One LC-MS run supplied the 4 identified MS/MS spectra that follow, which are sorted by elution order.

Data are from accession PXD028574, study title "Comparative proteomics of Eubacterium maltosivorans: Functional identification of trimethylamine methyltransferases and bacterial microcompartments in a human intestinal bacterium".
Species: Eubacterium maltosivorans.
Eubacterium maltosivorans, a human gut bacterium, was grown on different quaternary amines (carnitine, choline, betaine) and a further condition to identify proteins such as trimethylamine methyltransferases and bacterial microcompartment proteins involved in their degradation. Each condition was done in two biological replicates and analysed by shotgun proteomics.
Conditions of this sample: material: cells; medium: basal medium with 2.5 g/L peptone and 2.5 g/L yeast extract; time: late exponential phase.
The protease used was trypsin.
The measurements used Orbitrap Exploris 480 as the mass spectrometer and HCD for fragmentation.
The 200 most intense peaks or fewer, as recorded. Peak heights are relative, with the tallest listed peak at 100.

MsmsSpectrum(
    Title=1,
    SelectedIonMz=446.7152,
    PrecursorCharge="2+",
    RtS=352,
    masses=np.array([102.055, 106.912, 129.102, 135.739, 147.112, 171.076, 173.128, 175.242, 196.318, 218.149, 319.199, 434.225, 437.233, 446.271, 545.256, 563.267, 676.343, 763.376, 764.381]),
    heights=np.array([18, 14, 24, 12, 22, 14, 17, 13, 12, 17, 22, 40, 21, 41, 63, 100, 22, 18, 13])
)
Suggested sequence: ESIEDTAK
Match confidence: 0.99
Molecular formula: C36H61N9O17
Share of listed intensity explained: 71%
Cleavages seen: 7 of 7
Measured neutral mass: 891.416 Da
Residues whose order the peaks leave open: none
Annotated peaks:
102.055 → a1
129.102 → y1-H2O
147.112 → y1
218.149 → y2
319.199 → y3
434.225 → y4
545.256 → y5-H2O
563.267 → y5
676.343 → y6
763.376 → y7
764.381 → y7 13C

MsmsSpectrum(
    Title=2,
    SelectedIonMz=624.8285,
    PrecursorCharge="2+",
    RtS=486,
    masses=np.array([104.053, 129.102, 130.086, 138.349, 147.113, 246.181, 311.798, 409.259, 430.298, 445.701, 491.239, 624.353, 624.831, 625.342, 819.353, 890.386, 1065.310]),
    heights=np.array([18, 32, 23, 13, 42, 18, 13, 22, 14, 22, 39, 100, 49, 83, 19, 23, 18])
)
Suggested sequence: MNGEHHIALVK
Match confidence: 0.99
Molecular formula: C54H89N17O15S
Share of listed intensity explained: 52%
Cleavages seen: 5 of 10
Measured neutral mass: 1247.642 Da
Residues whose order the peaks leave open: M1-E4, H5-I7
Annotated peaks:
104.053 → M immonium
129.102 → y1-H2O
130.086 → y1-NH3
147.113 → y1
246.181 → y2
409.259 → y7^2
430.298 → y4
445.701 → b8^2
624.831 → precursor^2
819.353 → b7
890.386 → b8

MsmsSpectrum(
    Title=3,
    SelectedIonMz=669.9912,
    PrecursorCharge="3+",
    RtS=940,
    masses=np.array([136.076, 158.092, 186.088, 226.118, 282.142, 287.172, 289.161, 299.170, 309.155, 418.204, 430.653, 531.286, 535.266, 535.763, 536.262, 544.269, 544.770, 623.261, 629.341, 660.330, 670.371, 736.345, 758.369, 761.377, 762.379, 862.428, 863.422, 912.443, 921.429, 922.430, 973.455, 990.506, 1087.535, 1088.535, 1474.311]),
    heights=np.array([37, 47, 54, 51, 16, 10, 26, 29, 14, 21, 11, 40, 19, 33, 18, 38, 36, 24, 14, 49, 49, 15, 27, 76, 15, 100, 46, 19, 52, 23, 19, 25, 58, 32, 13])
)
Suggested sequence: NAIDKSEYPQTTELENR
Match confidence: 0.99
Molecular formula: C84H134N24O33
Share of listed intensity explained: 79%
Cleavages seen: 10 of 16
Measured neutral mass: 2006.952 Da
Residues whose order the peaks leave open: N1-A2, D4-E7, P9-Q10, N16-R17
Annotated peaks:
136.076 → Y immonium
158.092 → a2
186.088 → b2
226.118 → PQ internal
282.142 → b3-NH3
289.161 → y2
299.170 → b3
418.204 → y3
531.286 → y4
535.266 → y9-H2O^2
535.763 → y9-NH3^2
536.262 → y9-NH3^2 13C
544.269 → y9^2
544.770 → y9^2 13C
660.330 → y5
758.369 → b7
761.377 → y6
762.379 → y6 13C
862.428 → y7
921.429 → b8
922.430 → b8 13C
973.455 → y8-NH3
1087.535 → y9
1088.535 → y9 13C

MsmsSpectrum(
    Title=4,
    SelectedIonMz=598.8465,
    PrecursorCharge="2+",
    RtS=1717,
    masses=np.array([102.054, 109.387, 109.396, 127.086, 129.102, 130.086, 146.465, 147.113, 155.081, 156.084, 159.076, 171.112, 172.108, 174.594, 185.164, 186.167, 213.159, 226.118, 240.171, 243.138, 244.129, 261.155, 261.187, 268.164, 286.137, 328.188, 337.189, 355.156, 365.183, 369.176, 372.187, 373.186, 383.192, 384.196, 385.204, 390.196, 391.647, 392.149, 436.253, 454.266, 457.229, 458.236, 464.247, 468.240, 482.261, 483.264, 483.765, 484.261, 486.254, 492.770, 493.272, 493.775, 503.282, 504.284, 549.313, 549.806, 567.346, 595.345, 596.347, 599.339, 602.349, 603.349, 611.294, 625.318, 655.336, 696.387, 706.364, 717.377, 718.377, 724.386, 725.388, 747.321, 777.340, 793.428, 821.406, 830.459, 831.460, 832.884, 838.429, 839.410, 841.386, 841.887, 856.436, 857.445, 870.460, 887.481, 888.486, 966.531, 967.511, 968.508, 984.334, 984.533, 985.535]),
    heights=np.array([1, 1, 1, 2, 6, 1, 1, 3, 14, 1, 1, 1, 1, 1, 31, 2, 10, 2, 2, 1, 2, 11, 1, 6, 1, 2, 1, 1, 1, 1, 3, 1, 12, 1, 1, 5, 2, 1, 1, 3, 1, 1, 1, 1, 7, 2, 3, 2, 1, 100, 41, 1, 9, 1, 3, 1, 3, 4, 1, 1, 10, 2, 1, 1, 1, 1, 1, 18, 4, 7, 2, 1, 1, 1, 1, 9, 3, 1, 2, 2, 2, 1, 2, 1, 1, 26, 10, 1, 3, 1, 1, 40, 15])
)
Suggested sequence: VLPGIDVLENK
Match confidence: 0.99
Molecular formula: C54H93N13O17
Share of listed intensity explained: 88%
Cleavages seen: 10 of 10
Measured neutral mass: 1195.678 Da
Residues whose order the peaks leave open: none
Annotated peaks:
102.054 → E immonium
127.086 → PG-CO internal
129.102 → y1-H2O
130.086 → y1-NH3
147.113 → y1
155.081 → PG internal
156.084 → PG internal 13C
171.112 → GI internal
185.164 → a2
186.167 → a2 13C
213.159 → b2
244.129 → y2-NH3
261.155 → y2
268.164 → LPG internal
286.137 → GID internal
328.188 → IDV internal
372.187 → y3-H2O
383.192 → PGID internal
384.196 → PGID internal 13C
390.196 → y3
457.229 → DVLE internal
458.236 → DVLE internal 13C
482.261 → PGIDV internal
483.264 → PGIDV internal 13C
483.765 → y9-H2O^2
486.254 → y4-NH3
492.770 → y9^2
493.272 → y9^2 13C
493.775 → y9^2 13C2
503.282 → y4
504.284 → y4 13C
549.313 → y10^2
567.346 → a6
595.345 → b6
596.347 → b6 13C
602.349 → y5
603.349 → y5 13C
717.377 → y6
718.377 → y6 13C
830.459 → y7
831.460 → y7 13C
870.460 → y8-NH3
887.481 → y8
888.486 → y8 13C
966.531 → y9-H2O
967.511 → y9-NH3
968.508 → y9-NH3 13C
984.533 → y9
985.535 → y9 13C